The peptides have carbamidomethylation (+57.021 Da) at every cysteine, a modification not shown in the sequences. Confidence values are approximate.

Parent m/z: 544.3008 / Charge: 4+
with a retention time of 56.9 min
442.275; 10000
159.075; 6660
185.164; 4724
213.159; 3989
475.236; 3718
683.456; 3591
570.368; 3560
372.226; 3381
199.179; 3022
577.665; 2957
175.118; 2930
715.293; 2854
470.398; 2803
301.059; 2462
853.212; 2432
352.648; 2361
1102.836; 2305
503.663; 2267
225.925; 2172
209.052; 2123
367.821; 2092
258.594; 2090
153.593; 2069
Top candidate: DATGVHDRPLVCAVLKPLGR
Estimated confidence: 90%
Calculated monoisotopic mass: 2173.1790 Da
Share of listed intensity explained: 50%
Source protein: Ribulose bisphosphate carboxylase-like protein (RuBisCO type IV-like protein) (rlp, A0A0K2G8H0)
Protein's organism: Nitrospira moscoviensis
Precursor neutral mass: 2173.174 Da
Stretches of unproven order: D1-V5, H6-V14, P17-G19
Fragment ions:
- 159.075: a2
- 175.118: y1
- 185.164: internal LV-CO
- 213.159: internal LV
- 442.275: y4
- 570.368: y5
- 577.665: y15 3+
- 683.456: y6

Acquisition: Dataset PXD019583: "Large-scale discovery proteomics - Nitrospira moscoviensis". Material from Nitrospira moscoviensis was analysed. Conditions of this sample: run type: fraction series; strain: M-1; genome: NZ_CP011801.1; material: cells; medium: NOB mineral salts medium with nitrite; setting: membrane bioreactor, steady state; extract: soluble protein fraction, high pH reversed-phase fractionated; fraction: high pH fraction 7. The proteins were cleaved with trypsin. Tandem mass spectra were obtained on Q Exactive.